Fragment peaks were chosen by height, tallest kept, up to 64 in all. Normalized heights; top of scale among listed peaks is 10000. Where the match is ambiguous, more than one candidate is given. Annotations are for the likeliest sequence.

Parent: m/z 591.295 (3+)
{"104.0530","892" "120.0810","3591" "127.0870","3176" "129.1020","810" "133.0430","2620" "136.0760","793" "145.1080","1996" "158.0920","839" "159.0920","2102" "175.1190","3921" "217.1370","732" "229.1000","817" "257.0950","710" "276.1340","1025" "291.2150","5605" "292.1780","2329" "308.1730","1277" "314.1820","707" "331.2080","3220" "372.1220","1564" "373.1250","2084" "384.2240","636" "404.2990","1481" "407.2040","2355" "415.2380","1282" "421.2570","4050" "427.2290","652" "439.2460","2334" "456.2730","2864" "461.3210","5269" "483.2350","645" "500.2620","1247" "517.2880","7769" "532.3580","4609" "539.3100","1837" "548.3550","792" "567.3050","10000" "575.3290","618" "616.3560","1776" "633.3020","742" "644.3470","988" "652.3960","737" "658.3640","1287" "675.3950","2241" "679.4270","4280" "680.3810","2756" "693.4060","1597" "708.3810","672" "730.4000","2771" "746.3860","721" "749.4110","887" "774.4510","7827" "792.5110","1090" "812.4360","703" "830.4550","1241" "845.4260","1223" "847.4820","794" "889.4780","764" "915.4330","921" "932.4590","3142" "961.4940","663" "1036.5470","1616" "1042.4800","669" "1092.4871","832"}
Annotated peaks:
175.1190	y1
331.2080	y3
517.2880	y4
616.3560	y5
730.4000	y6
845.4260	y7
932.4590	y8
1092.4871	y9
292.1780	b1
439.2460	b2
567.3050	b3
1042.4800	b7
158.0920	y1-NH3
314.1820	y3-NH3
500.2620	y4-NH3
915.4330	y8-NH3
539.3100	a3
276.1340	int. FQ
120.0810	imm. F
133.0430	imm. C(cam)
159.0920	imm. W
145.1080	intact tag
First choice: (+144.10)-FFQLC(+57.02)SDNVWGVR
Estimated confidence: very high, 99%
PTMs: an iTRAQ 4-plex tag on the N-terminus and carbamidomethylation on C5
Calculated mass: 1770.8634 Da
Share of listed intensity explained: 43%
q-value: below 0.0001
Source protein: Serine/threonine-protein phosphatase 4 regulatory subunit 1 (Ppp4r1, Q8K2V1)
Protein positions: 257-269
Species: Mus musculus
Residues the ladder does not order: G11-V12

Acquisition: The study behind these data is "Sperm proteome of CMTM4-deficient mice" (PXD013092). Taxon: Mus musculus. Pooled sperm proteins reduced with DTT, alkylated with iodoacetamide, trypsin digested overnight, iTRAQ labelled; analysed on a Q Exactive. Conditions of this sample: material: sperm; itraq mix: Cmtm4 knockout and wild type. Cleaved with trypsin. The instrument in this experiment was Q Exactive.